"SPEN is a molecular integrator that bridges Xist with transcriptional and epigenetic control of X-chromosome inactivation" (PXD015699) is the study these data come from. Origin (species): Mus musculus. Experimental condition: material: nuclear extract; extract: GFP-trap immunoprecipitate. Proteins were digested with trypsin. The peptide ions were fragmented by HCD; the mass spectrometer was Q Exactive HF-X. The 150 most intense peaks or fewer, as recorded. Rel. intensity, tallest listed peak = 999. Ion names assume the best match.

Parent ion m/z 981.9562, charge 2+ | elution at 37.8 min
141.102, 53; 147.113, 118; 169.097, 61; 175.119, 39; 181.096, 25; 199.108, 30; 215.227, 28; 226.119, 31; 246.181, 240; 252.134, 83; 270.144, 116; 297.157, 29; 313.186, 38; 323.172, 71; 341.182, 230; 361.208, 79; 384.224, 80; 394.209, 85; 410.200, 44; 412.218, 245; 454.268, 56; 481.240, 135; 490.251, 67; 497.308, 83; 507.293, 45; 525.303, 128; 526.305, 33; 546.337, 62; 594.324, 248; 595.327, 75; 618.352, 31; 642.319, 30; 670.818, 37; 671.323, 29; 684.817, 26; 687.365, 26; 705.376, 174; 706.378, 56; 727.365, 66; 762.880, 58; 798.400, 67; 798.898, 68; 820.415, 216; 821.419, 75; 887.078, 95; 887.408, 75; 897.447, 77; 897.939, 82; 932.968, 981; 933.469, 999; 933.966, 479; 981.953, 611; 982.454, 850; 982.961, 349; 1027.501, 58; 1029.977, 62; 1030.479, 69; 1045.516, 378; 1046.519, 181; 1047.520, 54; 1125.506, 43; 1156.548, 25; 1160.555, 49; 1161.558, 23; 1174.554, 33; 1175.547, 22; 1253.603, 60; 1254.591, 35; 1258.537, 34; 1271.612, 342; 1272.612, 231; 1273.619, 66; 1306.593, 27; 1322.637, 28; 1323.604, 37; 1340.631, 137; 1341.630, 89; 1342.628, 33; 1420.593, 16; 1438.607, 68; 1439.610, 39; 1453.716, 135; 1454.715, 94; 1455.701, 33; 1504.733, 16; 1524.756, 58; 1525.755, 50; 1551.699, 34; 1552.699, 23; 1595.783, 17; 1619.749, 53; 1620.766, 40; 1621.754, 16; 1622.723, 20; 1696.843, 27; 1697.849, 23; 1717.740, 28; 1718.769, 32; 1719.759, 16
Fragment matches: 933.469 = parent-H3PO4^2 isotope | 932.968 = parent-H3PO4^2 | 982.454 = parent^2 isotope | 981.953 = parent^2 | 933.966 = parent-H3PO4^2 2nd isotope | 1045.516 = y9 | 982.961 = parent^2 2nd isotope | 1271.612 = y11 | 594.324 = b7-H3PO4 | 412.218 = b5 | 246.181 = y2 | 1272.612 = y11 isotope | 341.182 = b4 | 1046.519 = y9 isotope | 705.376 = y6 | 1340.631 = y12-H3PO4 | 1453.716 = y13-H3PO4 | 525.303 = b6 | 147.113 = y1 | 270.144 = b3 | 1454.715 = y13-H3PO4 isotope | 1341.630 = y12-H3PO4 isotope | 394.209 = b5-H2O | 252.134 = b3-H2O | 497.308 = a6 | 384.224 = a5 | 361.208 = y3 | 897.447 = y17-H3PO4^2 | 595.327 = b7-H3PO4 isotope | 323.172 = b4-H2O | 1438.607 = y12 | 798.898 = y15-H3PO4^2 isotope | 490.251 = y4 | 798.400 = y15-H3PO4^2 | 727.365 = y13-H3PO4^2 | 1273.619 = y11 2nd isotope | 169.097 = b2 | 1253.603 = y11-H2O | 1027.501 = y9-H2O | 762.880 = y14-H3PO4^2 | 1524.756 = y14-H3PO4 | 454.268 = int(PTAAL) | 706.378 = y6 isotope | 1047.520 = y9 2nd isotope | 141.102 = a2 | 1619.749 = b16-H3PO4 | 1525.755 = y14-H3PO4 isotope | 1160.555 = b12-H3PO4 | 507.293 = b6-H2O | 1125.506 = b11-H2O | 1439.610 = y12 isotope | 313.186 = a4 | 670.818 = y12-H3PO4^2 | 1254.591 = y11-NH3 | 1551.699 = y13 | 1258.537 = b12 | 1342.628 = y12-H3PO4 2nd isotope | 526.305 = b6 isotope | 1174.554 = y10 | 226.119 = int(PQ) | 618.352 = y5 | 199.108 = int(PT) | 671.323 = y12-H3PO4^2 isotope | 1717.740 = b16 | 1696.843 = y16-H3PO4 | 687.365 = y6-H2O | 1156.548 = y10-H2O | 181.096 = int(PT-H2O) | 1552.699 = y13 isotope | 1697.849 = y16-H3PO4 isotope | 1161.558 = b12-H3PO4 isotope | 1622.723 = y14 | 1595.783 = y15-H3PO4 | 1504.733 = b15-H3PO4 | 1420.593 = y12-H2O
Ranking:
- APTAALS[Phospho]PEPQDSKEDVK (0.99)
Modifications: phosphorylation on S7
Elemental formula: C80H132N21O34P
Theoretical neutral mass: 1961.8983 Da
Bonds covered: 14 of 17
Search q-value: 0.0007